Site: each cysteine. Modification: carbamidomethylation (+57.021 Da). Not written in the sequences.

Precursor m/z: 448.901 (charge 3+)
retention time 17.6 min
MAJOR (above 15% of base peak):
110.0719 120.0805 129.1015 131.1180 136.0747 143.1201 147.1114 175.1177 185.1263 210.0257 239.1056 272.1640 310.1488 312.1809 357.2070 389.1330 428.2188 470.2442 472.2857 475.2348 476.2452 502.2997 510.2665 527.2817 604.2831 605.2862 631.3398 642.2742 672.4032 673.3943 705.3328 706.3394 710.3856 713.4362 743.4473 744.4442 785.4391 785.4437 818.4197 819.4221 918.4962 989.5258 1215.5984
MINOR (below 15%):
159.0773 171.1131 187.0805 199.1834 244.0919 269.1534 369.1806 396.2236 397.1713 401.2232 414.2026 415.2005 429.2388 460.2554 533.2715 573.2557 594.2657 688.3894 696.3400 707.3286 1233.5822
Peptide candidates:
1. IQDAVLTEYHR, probability 99%
Modifications: none | Theoretical neutral mass: 1343.6834 Da | Explained intensity: 21% | Backbone bonds with an ion: 7 of 10 | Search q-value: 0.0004 | Source protein: Putative septation protein SpoVG (spoVG, Q6HPW9) | Taxon: Bacillus thuringiensis | Observed mass: 1343.681 Da
Fragment assignments: 110.07 immonium H, 136.07 immonium Y, 175.12 y1, 312.18 y2, 428.22 b4, 475.23 y3, 527.28 b5, 604.28 y4, 705.33 y5, 818.42 y6

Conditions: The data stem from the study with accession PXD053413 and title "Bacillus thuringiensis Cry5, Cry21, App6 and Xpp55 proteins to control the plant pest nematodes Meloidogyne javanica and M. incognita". This sample is of Bacillus thuringiensis origin. The study tested the toxicity of Bacillus thuringiensis crystal proteins (Cry5, Cry21, App6, Xpp55) against the root-knot nematodes Meloidogyne javanica and M. incognita, in vitro and in planta with wild Bt strains. A single proteomic run was acquired, probably to identify the crystal proteins of a Bt strain. The digestion used trypsin. Data were collected on TripleTOF 6600.